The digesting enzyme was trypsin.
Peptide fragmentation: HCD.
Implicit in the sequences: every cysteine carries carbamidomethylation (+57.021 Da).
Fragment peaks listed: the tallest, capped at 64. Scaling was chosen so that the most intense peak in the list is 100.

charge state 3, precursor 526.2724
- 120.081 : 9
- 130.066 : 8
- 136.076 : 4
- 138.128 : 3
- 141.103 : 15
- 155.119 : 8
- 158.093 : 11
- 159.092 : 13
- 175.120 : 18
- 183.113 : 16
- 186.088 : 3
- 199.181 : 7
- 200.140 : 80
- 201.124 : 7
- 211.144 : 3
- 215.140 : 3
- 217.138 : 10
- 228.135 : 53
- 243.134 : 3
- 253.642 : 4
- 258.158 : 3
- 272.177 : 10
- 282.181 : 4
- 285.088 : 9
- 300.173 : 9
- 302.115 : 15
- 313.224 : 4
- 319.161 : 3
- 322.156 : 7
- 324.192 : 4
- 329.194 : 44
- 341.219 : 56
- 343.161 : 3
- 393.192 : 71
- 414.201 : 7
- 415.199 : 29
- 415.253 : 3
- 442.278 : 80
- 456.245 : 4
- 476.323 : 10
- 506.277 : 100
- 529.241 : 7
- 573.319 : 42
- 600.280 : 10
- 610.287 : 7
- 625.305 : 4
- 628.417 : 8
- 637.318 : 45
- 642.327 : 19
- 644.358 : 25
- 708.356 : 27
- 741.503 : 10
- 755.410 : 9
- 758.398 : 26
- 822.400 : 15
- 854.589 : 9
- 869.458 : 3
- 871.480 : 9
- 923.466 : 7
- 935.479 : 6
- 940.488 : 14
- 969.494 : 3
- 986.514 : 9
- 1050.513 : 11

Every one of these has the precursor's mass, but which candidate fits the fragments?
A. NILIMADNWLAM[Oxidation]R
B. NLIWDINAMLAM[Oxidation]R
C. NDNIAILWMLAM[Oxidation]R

B: NLIWDINAMLAM[Oxidation]R.

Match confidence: 0.99
Identified fragments: {"y4": 506.277, "a2": 200.140, "y4-CH4SO": 442.278, "y3": 393.192, "b3": 341.219, "b2": 228.135, "y5": 637.318, "y3-CH4SO": 329.194, "y5-CH4SO": 573.319, "internal IWD": 415.199, "y6": 708.356, "y7-CH4SO": 758.398, "y6-CH4SO": 644.358, "b5": 642.327, "y1": 175.120, "y7": 822.400, "internal WD": 302.115, "b8": 940.488, "imm. W": 159.092, "y9": 1050.513, "y1-NH3": 158.093, "internal IW-CO": 272.177, "y9-CH4SO": 986.514, "internal IW": 300.173, "b6": 755.410, "y8-CH4SO": 871.480, "internal WDIN": 529.241, "y2": 322.156, "internal DINA": 414.201, "b8-NH3": 923.466, "y10-NH3²⁺": 610.287, "y8": 935.479, "y4²⁺": 253.642, "a3": 313.224, "b5-NH3": 625.305, "b3-NH3": 324.192, "y2-CH4SO": 258.158, "internal NA": 186.088, "y5²⁺": 319.161, "b7": 869.458, "internal DIN": 343.161}